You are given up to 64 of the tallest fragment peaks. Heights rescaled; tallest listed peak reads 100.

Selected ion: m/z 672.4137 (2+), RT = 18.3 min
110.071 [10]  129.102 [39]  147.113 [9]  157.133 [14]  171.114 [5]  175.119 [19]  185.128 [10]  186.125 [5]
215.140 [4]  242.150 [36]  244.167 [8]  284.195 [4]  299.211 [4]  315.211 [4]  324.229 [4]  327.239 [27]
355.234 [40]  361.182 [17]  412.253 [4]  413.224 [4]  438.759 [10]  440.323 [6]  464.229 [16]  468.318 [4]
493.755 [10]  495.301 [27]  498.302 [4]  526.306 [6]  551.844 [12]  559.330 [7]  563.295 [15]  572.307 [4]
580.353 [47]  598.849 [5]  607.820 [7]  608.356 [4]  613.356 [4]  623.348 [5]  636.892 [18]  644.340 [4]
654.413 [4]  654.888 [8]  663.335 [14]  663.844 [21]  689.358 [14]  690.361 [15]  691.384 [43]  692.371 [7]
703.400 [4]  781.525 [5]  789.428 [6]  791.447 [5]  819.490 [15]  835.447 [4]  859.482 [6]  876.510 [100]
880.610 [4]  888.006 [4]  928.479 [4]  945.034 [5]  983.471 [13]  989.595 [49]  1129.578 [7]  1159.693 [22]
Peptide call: ALGLIGKKVGMTR (0.99)
PTMs: none; Formula: C59H110N18O15S; Mass error: +0.7 ppm; Matched intensity: 65%; Bonds covered: 10 of 12; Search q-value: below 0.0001; Source protein: Large ribosomal subunit protein uL3 (rplC, B2UMU0); Precursor neutral mass: 1342.813 Da; Order not fixed by the main ion series: G10-T12
Ions assigned:
175.119: y1
464.229: y4
563.295: y5
691.384: y6
819.490: y7
876.510: y8
438.759: y8 2+
989.595: y9
495.301: y9 2+
551.844: y10 2+
1159.693: y11
580.353: y11 2+
636.892: y12 2+
185.128: b2
242.150: b3
355.234: b4
468.318: b5
781.525: b8
859.482: y8-NH3
157.133: a2
327.239: a4
440.323: a5
171.114: int(LG)
186.125: int(GK)
284.195: int(LGL)
299.211: int(IGK)

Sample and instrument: Sample: Akkermansia muciniphila ATCC BAA-835. Sample details: strain: MucT (ATCC BAA-835); material: cells; medium: basal medium; treatment: vehicle control; time: 12 h. The sample was digested using trypsin. Instrument: Orbitrap Exploris 480 (fragmentation by HCD).